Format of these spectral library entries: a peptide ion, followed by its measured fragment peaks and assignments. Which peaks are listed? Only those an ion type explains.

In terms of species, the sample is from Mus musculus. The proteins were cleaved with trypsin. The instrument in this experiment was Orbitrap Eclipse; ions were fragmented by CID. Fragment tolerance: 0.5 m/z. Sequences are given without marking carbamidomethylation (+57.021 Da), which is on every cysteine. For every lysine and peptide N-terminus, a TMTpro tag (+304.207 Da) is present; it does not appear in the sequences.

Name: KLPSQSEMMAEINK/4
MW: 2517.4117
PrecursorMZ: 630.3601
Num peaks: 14
451.3 18 y1
452.3 4 y1 M+1
565.3 61 y2
566.4 13 y2 M+1
661.4 15 y3-NH3
662.6 2 y3-NH3 M+1
678.4 8 y3
679.6 2 y3 M+1
690.2 19 b7++
755.8 28 b8++
807.4 3 y4
820.8 12 b9++
856.3 9 b10++
921.5 100 b11++
Match confidence: secure, 99%

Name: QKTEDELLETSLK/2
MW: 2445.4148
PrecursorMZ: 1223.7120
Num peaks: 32
451.3 34 y1
564.4 15 y2
651.3 19 y3
752.5 46 y4
848.0 12 b9++
865.4 10 b2
881.4 46 y5
948.5 9 b3-H2O
994.6 31 y6
1007.5 12 y12++
1095.6 34 b4
1107.7 24 y7
1210.7 53 b5
1211.7 9 b5 M+1
1214.8 10 p-H2O++
1236.8 58 y8
1237.9 15 y8 M+1
1339.8 45 b6
1351.8 40 y9
1352.9 9 y9 M+1
1452.8 50 b7
1480.7 13 y10
1565.9 59 b8
1581.8 30 y11
1694.9 100 b9
1696.1 27 b9 M+1
1778.0 10 b10-H2O
1795.8 24 b10
1797.0 8 b10 M+1
1865.0 18 b11-H2O
1883.0 16 b11
1996.2 34 b12
Match confidence: secure, 99%